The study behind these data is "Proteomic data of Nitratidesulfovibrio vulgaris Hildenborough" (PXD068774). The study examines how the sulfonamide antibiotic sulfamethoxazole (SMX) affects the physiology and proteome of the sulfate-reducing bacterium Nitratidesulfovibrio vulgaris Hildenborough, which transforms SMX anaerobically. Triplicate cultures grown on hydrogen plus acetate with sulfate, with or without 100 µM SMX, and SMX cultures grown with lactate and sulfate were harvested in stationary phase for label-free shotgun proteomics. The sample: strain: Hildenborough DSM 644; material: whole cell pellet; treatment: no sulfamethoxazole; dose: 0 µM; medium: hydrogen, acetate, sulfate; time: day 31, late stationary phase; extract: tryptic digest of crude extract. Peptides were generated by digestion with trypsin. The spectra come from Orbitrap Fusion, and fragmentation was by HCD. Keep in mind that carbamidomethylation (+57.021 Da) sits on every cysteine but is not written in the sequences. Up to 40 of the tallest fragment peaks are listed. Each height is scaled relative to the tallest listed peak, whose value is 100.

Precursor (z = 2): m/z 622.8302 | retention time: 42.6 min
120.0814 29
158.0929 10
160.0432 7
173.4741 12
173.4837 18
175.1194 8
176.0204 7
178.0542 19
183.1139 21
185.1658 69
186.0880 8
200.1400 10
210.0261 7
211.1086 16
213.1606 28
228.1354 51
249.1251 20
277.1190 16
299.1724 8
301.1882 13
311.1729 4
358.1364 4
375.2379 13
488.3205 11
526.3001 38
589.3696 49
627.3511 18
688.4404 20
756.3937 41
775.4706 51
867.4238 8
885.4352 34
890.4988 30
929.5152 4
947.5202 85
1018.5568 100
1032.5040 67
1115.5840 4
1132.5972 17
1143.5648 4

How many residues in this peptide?
Length: 11 residues.

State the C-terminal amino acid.
Lysine, symbol K.

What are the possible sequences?
LVFEETPQGPK
Probability correct: 99%

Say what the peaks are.
301.1882 = y3; 526.3001 = y5; 627.3511 = y6; 756.3937 = y7; 885.4352 = y8; 1032.5040 = y9; 213.1606 = b2; 867.4238 = y8-H2O; 185.1658 = a2; 120.0814 = Imm-F
Probable second peptide in the scan: LNAGDSVTLTVR [z=2] - 175.1194 = y1; 228.1354 = b2; 299.1724 = b3; 375.2379 = y3; 488.3205 = y4; 589.3696 = y5; 688.4404 = y6; 775.4706 = y7; 890.4988 = y8; 947.5202 = y9; 1018.5568 = y10; 1132.5972 = y11